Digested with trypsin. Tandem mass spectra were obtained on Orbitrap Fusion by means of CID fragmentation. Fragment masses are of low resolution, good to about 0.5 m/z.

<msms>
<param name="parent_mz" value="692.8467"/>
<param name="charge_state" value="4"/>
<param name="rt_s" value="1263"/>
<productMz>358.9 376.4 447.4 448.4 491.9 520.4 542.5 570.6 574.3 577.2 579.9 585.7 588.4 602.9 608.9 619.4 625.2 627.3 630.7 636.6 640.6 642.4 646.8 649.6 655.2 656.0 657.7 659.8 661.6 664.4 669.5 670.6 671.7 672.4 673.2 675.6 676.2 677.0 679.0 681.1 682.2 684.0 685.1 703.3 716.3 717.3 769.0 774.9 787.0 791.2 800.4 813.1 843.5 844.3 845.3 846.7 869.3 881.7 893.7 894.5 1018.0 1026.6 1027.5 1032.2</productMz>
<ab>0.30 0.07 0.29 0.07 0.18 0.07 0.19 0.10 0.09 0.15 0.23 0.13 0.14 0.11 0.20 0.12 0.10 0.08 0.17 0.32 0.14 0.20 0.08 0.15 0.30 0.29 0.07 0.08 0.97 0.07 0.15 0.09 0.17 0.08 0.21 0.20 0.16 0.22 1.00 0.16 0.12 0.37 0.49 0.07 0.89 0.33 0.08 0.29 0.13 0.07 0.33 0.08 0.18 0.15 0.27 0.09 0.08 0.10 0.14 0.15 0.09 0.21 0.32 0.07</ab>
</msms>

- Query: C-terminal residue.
  K, lysine.

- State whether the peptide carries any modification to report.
  Yes, the peptide carries a TMT 6/10/11-plex tag on the N-terminus and a TMT 6/10/11-plex tag on K23.

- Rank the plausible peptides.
  (tmt)-SQEEAAHTSGQPFHSTGAPGDAK(tmt)
Match probability: 99%

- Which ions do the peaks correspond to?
  376.4 y1; 447.4 y2; 619.4 y4; 716.3 y5; 358.9 y5^2+; 843.5 y15^2+; 574.3 b3; 703.3 b4; 845.3 b6; 491.9 b7^2+; 542.5 b8^2+; 869.3 b14^2+; 661.6 b17^3+; 685.1 b18^3+; 669.5 b11-18^2+; 585.7 b9^2+ or y10^2+; 448.4 y2 13C; 717.3 y5 13C

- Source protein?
  Sickle tail protein homolog (KIAA1217, Q5T5P2), residues 851 to 873.